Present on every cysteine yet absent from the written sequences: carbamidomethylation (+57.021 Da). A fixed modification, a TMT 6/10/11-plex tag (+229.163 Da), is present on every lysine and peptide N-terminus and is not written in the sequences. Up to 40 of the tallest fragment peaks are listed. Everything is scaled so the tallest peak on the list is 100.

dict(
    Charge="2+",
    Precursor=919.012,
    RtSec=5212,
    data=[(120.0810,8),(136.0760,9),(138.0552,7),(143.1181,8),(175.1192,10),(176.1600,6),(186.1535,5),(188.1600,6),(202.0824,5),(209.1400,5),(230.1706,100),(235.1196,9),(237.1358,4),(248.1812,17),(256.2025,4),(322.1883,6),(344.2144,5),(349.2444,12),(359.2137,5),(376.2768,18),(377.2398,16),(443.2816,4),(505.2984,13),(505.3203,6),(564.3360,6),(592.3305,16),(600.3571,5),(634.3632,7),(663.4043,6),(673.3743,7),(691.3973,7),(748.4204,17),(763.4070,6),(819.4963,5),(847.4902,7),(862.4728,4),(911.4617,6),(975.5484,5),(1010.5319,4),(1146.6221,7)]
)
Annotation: 376.2768 [y1], 505.3203 [y2], 634.3632 [y3], 763.4070 [y4], 862.4728 [y5], 1146.6221 [y8], 377.2398 [b1], 505.2984 [b2], 592.3305 [b3], 691.3973 [b4], 748.4204 [b5], 847.4902 [b6], 975.5484 [b7], 349.2444 [a1], 564.3360 [a3], 663.4043 [a4], 819.4963 [a6], 120.0810 [F immonium], 230.1706 [intact tag]
Putative peptide: FQSVGVQVEEEK
Est. probability: 99%
Calculated monoisotopic mass: 1836.0035 Da
Share of listed intensity explained: 66%
Bonds covered: 11 of 11
From protein: Disks large-associated protein 1 (Dlgap1, Q9D415)
Protein positions: 689-700
Species: Mus musculus
Order taken from the database: none

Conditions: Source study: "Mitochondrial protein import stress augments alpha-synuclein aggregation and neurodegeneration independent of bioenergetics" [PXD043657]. The sample was taken from Mus musculus. Proteins were digested with trypsin. Instrument used: Orbitrap Fusion Lumos.